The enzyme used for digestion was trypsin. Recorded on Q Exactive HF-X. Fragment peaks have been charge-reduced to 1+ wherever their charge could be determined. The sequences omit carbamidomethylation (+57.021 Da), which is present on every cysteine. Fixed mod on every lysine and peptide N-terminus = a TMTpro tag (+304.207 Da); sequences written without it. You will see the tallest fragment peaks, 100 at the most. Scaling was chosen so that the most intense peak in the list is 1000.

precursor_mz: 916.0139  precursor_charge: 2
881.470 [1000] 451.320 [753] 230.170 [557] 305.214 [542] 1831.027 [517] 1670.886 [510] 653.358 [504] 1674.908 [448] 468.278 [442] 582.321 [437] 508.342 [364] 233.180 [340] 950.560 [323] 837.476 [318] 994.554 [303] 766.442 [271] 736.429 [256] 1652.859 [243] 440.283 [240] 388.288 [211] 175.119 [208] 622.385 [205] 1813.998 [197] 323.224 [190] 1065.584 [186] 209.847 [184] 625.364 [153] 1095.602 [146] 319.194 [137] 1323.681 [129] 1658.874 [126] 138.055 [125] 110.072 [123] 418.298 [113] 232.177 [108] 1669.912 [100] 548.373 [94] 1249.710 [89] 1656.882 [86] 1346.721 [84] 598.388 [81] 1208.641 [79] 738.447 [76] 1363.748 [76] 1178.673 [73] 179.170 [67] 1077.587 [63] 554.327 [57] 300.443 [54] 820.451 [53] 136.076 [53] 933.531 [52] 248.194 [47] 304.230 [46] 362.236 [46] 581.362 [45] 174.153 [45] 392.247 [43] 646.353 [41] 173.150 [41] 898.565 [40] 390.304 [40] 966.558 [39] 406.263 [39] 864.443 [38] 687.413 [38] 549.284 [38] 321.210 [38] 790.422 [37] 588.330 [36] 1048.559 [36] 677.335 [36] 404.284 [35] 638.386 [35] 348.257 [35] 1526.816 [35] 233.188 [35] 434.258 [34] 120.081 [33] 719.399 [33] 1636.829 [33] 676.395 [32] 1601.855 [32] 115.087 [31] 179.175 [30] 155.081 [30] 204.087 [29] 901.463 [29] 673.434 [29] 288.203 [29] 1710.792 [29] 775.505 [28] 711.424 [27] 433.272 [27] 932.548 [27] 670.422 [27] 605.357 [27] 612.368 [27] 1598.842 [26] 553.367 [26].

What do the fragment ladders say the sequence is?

Since the precursor at m/z 916.0139 has charge 2+, its neutral mass is 1830.013 Da.

The y series goes from the C-terminus, and its starting value is water plus a proton (19.018):
y1 451.320: +432.302 = K(+304.21)
y2 508.342: +57.022 = G
y3 622.385: +114.043 = N
y4 736.429: +114.044 = N
y5 837.476: +101.047 = T
y6 950.560: +113.084 = L/I
y7 1065.584: +115.024 = D
y8 1178.673: +113.089 = L/I
y9 1249.710: +71.037 = A
y10 1363.748: +114.038 = N
Subtracting the last y ion from MH+: 467.27 = Y with the terminal +304.21

b ions read from the N-terminal end; the starting point is a proton (1.007):
b1 468.278: +467.271 = Y with the terminal +304.21
b2 582.321: +114.043 = N
b3 653.358: +71.037 = A
b4 766.442: +113.084 = L/I
b5 881.470: +115.028 = D
b6 994.554: +113.084 = L/I
b7 1095.602: +101.048 = T
b9 1323.681: +228.079 = a gap, perhaps M + P, or N + N
How far from the last b ion to MH+ minus water? 489.33 = a gap, perhaps G + K(+304.21)

The spectrum is assigned to YNALDLTNNGK, calculated mass 1830.013 Da. The ladders do not distinguish L from I.

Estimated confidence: confident
Marked peaks:
imm Y 136.08
whole tag 305.21
a1 440.28
y1 451.32
b1 468.28
y2 508.34
a2 554.33
b2 582.32
y3-NH3 605.36
y3 622.39
y9++ 625.36
b3 653.36
y4-NH3 719.40
y4 736.43
a4 738.45
b4 766.44
y5-NH3 820.45
y5 837.48
b5-NH3 864.44
b5 881.47
y6-H2O 932.55
y6-NH3 933.53
y6 950.56
a6 966.56
b6 994.55
y7-NH3 1048.56
y7 1065.58
b7-H2O 1077.59
b7 1095.60
y8 1178.67
y9 1249.71
b9 1323.68
y10-NH3 1346.72
y10 1363.75
precursor 1831.03